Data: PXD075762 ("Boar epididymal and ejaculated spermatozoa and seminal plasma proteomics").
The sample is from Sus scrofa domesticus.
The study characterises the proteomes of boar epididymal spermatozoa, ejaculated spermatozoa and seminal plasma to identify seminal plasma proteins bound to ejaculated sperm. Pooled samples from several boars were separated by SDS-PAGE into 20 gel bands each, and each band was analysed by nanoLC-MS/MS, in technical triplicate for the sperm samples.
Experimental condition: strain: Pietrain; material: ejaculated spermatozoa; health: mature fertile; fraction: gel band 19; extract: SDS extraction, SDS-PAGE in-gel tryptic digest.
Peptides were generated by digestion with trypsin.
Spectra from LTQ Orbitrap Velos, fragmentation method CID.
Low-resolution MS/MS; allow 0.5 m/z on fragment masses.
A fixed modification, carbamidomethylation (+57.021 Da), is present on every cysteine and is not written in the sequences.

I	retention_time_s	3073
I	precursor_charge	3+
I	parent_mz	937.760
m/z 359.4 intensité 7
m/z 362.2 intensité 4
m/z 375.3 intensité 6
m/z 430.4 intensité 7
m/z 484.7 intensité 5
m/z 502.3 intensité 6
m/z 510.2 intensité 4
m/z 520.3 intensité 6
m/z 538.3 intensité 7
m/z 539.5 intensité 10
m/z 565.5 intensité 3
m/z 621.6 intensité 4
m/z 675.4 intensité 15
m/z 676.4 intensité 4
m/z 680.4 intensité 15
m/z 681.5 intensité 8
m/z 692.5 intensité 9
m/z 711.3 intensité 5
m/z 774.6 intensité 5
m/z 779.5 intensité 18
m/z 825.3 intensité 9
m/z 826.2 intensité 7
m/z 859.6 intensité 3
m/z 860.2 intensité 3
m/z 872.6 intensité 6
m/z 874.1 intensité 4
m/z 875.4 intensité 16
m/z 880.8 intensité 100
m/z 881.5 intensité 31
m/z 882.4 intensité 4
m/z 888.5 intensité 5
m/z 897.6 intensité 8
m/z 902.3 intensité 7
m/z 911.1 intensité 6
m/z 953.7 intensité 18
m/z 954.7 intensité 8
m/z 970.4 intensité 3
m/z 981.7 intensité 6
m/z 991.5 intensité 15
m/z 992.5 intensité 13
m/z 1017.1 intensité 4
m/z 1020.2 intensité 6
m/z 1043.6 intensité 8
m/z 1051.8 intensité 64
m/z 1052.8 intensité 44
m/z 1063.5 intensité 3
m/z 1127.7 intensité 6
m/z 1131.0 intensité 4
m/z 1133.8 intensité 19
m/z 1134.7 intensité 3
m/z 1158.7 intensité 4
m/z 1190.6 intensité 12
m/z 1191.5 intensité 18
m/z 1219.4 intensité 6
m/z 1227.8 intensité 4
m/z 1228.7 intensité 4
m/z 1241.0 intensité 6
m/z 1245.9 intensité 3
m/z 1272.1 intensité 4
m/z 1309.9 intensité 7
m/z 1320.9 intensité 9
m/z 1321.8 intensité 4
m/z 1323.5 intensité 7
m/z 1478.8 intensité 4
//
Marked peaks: 359.4: y3 | 680.4: y6 | 681.5: y6 13C | 692.5: b6-H2O | 779.5: y7 | 880.8: y23+++ | 888.5: b8-H2O | 911.1: b16++ | 953.7: y17++ | 991.5: y9 | 1017.1: b18++ | 1051.8: y19++ | 1158.7: b21++
Shortlist:
1) ATPYNYPVPLRDDGNM[Oxidation]PDVPSHPQD [85%]
Modified residues: oxidation on M16
Monoisotopic mass: 2810.2606 Da
Share of listed intensity explained: 41%
Backbone bonds with an ion: 8 of 24
Species: Sus scrofa
Measured neutral mass: 2810.258 Da
Peptide ends: one end was not made by the enzyme